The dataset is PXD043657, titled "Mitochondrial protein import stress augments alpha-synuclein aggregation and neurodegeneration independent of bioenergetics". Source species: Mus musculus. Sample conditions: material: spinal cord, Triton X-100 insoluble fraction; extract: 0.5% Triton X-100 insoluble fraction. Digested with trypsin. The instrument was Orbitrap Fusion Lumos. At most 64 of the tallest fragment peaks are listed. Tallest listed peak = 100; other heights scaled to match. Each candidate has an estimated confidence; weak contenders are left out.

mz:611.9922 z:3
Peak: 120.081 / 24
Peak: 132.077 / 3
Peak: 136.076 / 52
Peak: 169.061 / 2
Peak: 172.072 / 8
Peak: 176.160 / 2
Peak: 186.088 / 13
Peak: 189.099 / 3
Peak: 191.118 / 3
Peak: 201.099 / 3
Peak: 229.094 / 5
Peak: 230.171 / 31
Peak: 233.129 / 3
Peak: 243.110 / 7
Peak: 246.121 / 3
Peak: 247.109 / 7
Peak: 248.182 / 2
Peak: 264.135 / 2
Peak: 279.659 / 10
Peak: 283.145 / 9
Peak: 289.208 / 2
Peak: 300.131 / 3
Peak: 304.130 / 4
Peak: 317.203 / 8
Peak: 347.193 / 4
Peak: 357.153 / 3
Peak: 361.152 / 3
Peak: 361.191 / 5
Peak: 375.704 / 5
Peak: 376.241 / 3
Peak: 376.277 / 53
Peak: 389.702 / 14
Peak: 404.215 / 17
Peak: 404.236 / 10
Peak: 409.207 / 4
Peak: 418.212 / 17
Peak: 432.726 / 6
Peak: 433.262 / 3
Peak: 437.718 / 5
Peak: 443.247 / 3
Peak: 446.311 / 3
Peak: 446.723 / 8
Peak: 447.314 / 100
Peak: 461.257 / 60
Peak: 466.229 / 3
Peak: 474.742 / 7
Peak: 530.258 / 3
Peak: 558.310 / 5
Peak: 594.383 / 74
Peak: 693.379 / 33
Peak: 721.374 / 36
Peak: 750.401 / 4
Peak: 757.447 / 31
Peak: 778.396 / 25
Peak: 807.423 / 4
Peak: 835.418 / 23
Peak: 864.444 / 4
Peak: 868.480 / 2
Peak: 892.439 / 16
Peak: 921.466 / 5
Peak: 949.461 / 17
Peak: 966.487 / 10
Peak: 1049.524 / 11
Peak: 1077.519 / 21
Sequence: (+229.16)-SSGPYGGGGQYFAK(+229.16) (high)
Modified residues: a TMT 6/10/11-plex tag on the N-terminus and a TMT 6/10/11-plex tag on K14 | Calculated mass: 1832.9463 Da | Error: +4.6 ppm | From protein: Heterogeneous nuclear ribonucleoprotein A1 (Hnrnpa1, P49312) | Residues: 285-298 | Species: Mus musculus | Neutral mass: 1832.955 Da
Ion assignments: {"y1": 376.277, "y2": 447.314, "y3": 594.383, "y4": 757.447, "b1": 317.203, "b2": 404.236, "b3": 461.257, "b4": 558.310, "b5": 721.374, "b6": 778.396, "b7": 835.418, "b8": 892.439, "b9": 949.461, "b10": 1077.519, "y5-NH3": 868.480, "a1": 289.208, "a2": 376.241, "a3": 433.262, "a5": 693.379, "a6": 750.401, "a7": 807.423, "a8": 864.444, "a9": 921.466, "a10": 1049.524, "int(GGG)": 172.072, "int(GQ)": 186.088, "int(GGGG)": 229.094, "int(GGQ)": 243.110, "int(GGGQ)": 300.131, "imm. F": 120.081, "imm. Y": 136.076, "whole tag": 230.171}